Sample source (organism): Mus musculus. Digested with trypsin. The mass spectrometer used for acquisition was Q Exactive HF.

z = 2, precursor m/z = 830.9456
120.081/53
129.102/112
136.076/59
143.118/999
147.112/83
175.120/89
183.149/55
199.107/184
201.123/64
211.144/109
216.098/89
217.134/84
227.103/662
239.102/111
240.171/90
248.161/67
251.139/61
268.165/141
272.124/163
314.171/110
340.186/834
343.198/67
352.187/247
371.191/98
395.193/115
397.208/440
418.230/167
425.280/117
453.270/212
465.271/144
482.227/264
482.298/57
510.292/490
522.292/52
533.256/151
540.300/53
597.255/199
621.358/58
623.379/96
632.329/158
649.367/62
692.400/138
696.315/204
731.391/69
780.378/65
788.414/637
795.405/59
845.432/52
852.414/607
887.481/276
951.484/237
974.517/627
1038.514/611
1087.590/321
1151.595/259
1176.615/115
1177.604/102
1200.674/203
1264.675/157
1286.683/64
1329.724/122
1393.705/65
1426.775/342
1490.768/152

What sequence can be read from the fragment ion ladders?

Precursor (2+) at m/z 830.9456: neutral mass 1659.877 Da.

From a start of water plus a proton (19.018), the y ions read from the C-terminal end:
y1 147.112: +128.094 = K
y2 248.161: +101.049 = T
y3 395.193: +147.032 = M(+15.99)
y4 482.227: +87.034 = S
y5 597.255: +115.028 = D
y6 696.315: +99.060 = V
y 852.414: +156.099 = possibly R, or G + V (order not shown)
y 951.484: +99.070 = V
y 1038.514: +87.030 = S
y 1151.595: +113.081 = L/I
y 1264.675: +113.080 = L/I
y 1393.705: +129.030 = E
y 1490.768: +97.063 = P
Beyond the last y ion, up to the whole peptide (MH+): 170.12 = L/I with the terminal +57.02

b ladder, read from the N-terminal end, beginning with a proton (1.007):
b 268.165: +267.158 = a stretch that the mass alone does not identify
b 397.208: +129.043 = E
b 510.292: +113.084 = L/I
b 623.379: +113.087 = L/I

Partial sequence: [Carbamidomethyl]-LPELLSV(156.099 Da)VDSM[Oxidation]TK. L stands for leucine or isoleucine, which have the same mass.

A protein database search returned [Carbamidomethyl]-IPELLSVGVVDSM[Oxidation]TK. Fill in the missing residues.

Gap 156.099 -> GV (156.090)
Whole peptide: calculated 1659.875 Da, measured 1659.877.

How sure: probable
Ions assigned: 147.11 = y1 +K, 248.16 = y2 +T, 395.19 = y3 +M[Oxidation], 482.23 = y4 +S, 597.26 = y5 +D, 696.32 = y6 +V, 852.41 = y8 +GV, 951.48 = y9 +V, 1038.51 = y10 +S, 1151.60 = y11 +L, 1264.68 = y12 +L, 1393.71 = y13 +E, 1490.77 = y14 +P, 268.17 = b2 +[Carbamidomethyl]-IP, 397.21 = b3 +E, 510.29 = b4 +L, 623.38 = b5 +L, 129.10 = y1-H2O, 418.23 = y4-CH4SO, 533.26 = y5-CH4SO, 731.39 = y7-CH4SO, 788.41 = y8-CH4SO, 887.48 = y9-CH4SO, 974.52 = y10-CH4SO, 1200.67 = y12-CH4SO, 1329.72 = y13-CH4SO, 1426.78 = y14-CH4SO, 692.40 = b6-H2O, 143.12 = a1, 240.17 = a2, 482.30 = a4, 199.11 = internal-PE-CO, 201.12 = internal-LS, 227.10 = internal-PE, 314.17 = internal-VVD, 340.19 = internal-PEL, 343.20 = internal-SVGV, 371.19 = internal-GVVD, 453.27 = internal-PELL, 540.30 = internal-PELLS